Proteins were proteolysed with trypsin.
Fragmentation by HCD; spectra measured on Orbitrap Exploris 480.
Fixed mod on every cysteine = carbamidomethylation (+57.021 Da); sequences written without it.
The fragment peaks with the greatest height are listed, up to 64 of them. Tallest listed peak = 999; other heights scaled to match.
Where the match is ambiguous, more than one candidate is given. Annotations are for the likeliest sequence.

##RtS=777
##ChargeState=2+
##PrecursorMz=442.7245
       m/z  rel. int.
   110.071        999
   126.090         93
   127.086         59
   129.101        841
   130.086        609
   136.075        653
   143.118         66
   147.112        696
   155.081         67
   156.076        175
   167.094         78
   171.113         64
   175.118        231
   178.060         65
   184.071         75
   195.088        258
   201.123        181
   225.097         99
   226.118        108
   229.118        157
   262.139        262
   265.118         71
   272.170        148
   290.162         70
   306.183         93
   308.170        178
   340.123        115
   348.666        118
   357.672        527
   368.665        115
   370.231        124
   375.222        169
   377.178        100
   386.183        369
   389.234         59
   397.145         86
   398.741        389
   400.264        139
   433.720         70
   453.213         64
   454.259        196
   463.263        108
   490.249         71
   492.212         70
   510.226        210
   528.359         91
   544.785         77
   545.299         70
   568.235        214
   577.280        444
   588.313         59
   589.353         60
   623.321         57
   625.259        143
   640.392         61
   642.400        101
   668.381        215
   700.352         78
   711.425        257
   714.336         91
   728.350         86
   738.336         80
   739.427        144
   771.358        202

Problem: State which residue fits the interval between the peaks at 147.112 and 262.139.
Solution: Between the peaks lies a gap of 115.027, matching aspartate (D), for which the residue mass is 115.027.

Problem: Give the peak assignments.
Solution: y1 at 147.112 | y2 at 262.139 | y3 at 375.222 | y4 at 490.249 | y5 at 577.280 | y6 at 714.336 | y6 2+ at 357.672 | y7 at 771.358 | y7 2+ at 386.183 | b2 at 171.113 | b3 at 308.170 | b5 at 510.226 | b7 at 738.336 | y1-H2O at 129.101 | y1-NH3 at 130.086 | y6-H2O 2+ at 348.666 | y7-H2O 2+ at 377.178 | b3-H2O at 290.162 | b5-H2O at 492.212 | a2 at 143.118 | p-H2O 2+ at 433.720 | int. GH-CO at 167.094 | int. GH at 195.088 | int. DL-CO at 201.123 | int. HS at 225.097 | int. DL at 229.118 | int. HSD at 340.123 | int. GHSD at 397.145 | imm(H) at 110.071

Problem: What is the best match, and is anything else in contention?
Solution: LGHSDLDK
Posterior probability: 99%
Lower-ranked matches: n/a

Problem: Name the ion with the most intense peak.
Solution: m/z 110.071 corresponds to imm(H), i.e. the immonium ion of histidine.

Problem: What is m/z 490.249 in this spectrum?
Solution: The peak at m/z 490.249 is assigned to y4, which represents the last 4 residues (DLDK), charge 1+.